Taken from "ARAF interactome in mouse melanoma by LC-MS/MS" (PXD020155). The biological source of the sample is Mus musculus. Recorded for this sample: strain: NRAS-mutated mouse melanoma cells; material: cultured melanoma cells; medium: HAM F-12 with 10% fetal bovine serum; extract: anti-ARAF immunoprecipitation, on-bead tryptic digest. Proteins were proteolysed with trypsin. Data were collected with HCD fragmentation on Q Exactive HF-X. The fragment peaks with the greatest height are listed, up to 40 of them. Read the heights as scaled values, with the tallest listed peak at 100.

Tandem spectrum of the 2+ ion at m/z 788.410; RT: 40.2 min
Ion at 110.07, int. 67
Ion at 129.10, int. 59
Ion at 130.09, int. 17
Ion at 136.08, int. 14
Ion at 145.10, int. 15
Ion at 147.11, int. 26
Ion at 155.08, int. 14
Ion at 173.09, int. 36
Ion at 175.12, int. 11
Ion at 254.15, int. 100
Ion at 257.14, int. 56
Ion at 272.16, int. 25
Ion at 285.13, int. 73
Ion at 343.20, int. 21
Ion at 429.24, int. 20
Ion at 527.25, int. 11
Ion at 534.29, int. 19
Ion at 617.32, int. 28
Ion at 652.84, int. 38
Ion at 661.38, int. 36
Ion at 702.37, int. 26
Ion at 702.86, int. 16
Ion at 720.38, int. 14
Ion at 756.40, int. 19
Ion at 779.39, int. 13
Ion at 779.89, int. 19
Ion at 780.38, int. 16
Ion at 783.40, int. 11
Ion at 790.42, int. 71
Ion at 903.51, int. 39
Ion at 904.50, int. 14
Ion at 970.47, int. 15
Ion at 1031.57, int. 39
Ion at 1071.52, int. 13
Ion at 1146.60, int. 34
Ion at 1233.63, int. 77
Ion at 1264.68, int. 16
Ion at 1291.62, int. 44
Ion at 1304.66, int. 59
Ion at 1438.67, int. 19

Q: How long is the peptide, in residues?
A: 14 residues.

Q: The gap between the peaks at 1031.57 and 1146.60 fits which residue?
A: The spacing of 115.03 matches aspartate (D), whose residue mass is 115.03.

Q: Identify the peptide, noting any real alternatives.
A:
* ATVASDQIEMNRLK 0.99

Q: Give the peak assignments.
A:
- 129.10: y1-H2O
- 130.09: y1-NH3
- 145.10: a2
- 147.11: y1
- 155.08: b2-H2O
- 173.09: b2
- 254.15: b3-H2O
- 272.16: b3
- 343.20: b4
- 527.25: b6-H2O
- 617.32: y10++
- 652.84: y11++
- 661.38: y5
- 702.37: y12++
- 790.42: y6
- 903.51: y7
- 1031.57: y8
- 1146.60: y9
- 1233.63: y10
- 1304.66: y11

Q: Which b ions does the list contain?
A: b2, b3 and b4.

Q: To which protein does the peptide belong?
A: Cytospin-A (Specc1l, Q2KN98), residues 568 to 581.

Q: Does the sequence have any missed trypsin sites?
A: The count is 1, after R12.

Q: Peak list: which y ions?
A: y1, y5, y6, y7, y8, y9, y10, y11 and y12.